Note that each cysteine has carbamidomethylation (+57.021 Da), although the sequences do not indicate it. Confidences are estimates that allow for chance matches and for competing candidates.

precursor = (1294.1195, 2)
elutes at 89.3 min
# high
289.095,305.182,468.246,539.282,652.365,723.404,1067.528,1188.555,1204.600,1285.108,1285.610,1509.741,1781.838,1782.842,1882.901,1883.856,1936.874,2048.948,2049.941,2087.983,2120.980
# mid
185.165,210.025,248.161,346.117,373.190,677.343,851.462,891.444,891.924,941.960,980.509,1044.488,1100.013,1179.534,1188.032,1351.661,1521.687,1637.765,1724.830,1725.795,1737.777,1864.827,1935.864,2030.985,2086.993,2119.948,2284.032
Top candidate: VICQGFTGSQGTFHSEQAIAYGTK - 99%
Precursor mass error: +2.8 ppm | Organism: Pseudomonas aeruginosa | Measured neutral mass: 2586.224 Da | Residues the ladder does not order: V1-I2, G5-F6, G11-T12, T23-K24
Identified fragments:
mz,ion
185.165,a2
248.161,y2
289.095,internal CQ
305.182,y3
346.117,internal CQG
373.190,b3
468.246,y4
539.282,y5
652.365,y6
723.404,y7
851.462,y8
891.444,y17++
941.960,y18++
980.509,y9
1067.528,y10
1179.534,y22-NH3++
1188.032,y22++
1204.600,y11
1285.108,prec-H2O++
1285.610,prec-NH3++
1351.661,y12
1509.741,y14
1637.765,y15
1724.830,y16
1781.838,y17
1782.842,y17 13C
1864.827,b17
1882.901,y18
1935.864,b18
1936.874,b18 13C
2048.948,b19
2049.941,b19 13C
2086.993,y20
2119.948,b20

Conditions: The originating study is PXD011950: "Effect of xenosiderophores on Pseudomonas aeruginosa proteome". Species: Pseudomonas aeruginosa PAO1. Recorded for this sample: strain: PAO1; material: cell lysate; medium: iron-starvation medium. Protein cleavage by trypsin. Spectra from Q Exactive.